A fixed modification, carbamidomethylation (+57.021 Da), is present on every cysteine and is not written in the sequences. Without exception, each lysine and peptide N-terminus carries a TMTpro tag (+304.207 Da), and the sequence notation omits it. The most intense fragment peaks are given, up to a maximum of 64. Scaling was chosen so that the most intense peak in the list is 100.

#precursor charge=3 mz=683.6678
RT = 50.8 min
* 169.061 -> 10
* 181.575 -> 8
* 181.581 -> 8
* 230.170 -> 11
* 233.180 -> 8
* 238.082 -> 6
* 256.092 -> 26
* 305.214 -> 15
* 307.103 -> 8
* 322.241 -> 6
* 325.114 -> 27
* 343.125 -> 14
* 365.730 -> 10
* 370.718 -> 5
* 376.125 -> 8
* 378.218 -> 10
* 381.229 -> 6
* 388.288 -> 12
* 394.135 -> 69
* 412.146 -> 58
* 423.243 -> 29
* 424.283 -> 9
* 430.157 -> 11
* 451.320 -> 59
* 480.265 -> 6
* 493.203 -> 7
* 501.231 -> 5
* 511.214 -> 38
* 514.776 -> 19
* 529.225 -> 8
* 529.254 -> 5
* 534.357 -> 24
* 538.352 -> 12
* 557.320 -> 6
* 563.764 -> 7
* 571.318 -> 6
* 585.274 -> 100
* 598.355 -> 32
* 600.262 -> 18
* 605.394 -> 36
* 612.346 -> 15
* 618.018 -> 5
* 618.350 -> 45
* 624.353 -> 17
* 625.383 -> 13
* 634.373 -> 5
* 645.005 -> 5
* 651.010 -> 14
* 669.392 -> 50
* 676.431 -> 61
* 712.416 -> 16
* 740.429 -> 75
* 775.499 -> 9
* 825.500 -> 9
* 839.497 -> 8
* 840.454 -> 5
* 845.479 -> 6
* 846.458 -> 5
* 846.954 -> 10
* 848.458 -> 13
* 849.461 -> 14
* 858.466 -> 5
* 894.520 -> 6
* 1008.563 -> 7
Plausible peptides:
1. RTVS[+79.9663]DNS[+79.9663]LSSSK [very likely, 90%]
2. RT[+79.9663]VSDNS[+79.9663]LSSSK [long shot, 10%]
The site of the modification is ambiguous.
PTMs: phosphorylation on S4 and phosphorylation on S7
Calculated monoisotopic mass: 2047.9838 Da
Bonds covered: 6 of 11
Protein: Formin-binding protein 1 (Fnbp1, Q80TY0)
Organism: Mus musculus
Assigned peaks (top candidate): y1+ +K at 451.320; y2+ +S at 538.352; y3+ +S at 625.383; y4+ +S at 712.416; y5+ +L at 825.500; b6++ at 529.254; y6-H3PO4+ at 894.520; y7-H3PO4+ at 1008.563; b4-H3PO4++ at 365.730; b5-H3PO4+ at 845.479; b5-H3PO4++ at 423.243; b6-H3PO4++ at 480.265; b7-H3PO4++ at 563.764; precursor-H3PO4+++ at 651.010; whole tag at 305.214

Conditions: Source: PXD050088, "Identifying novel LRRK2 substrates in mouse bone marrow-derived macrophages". The sample material stems from Mus musculus. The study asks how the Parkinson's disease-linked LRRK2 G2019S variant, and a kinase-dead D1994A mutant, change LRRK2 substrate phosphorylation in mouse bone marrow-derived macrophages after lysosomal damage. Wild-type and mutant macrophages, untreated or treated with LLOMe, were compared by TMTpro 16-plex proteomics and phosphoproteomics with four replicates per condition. Cells lysed in urea buffer, reduced, alkylated, digested with LysC and trypsin, TMTpro 16-plex labelled and pooled. Phosphopeptides enriched by sequential metal oxide affinity chromatography (SMOAC), basic reversed-phase fractionated, analysed on an Orbitrap Eclipse with HCD MS2 or SPS MS3. Sample details: material: bone marrow-derived macrophages. The protease here was trypsin. Data were collected with HCD fragmentation on Orbitrap Eclipse.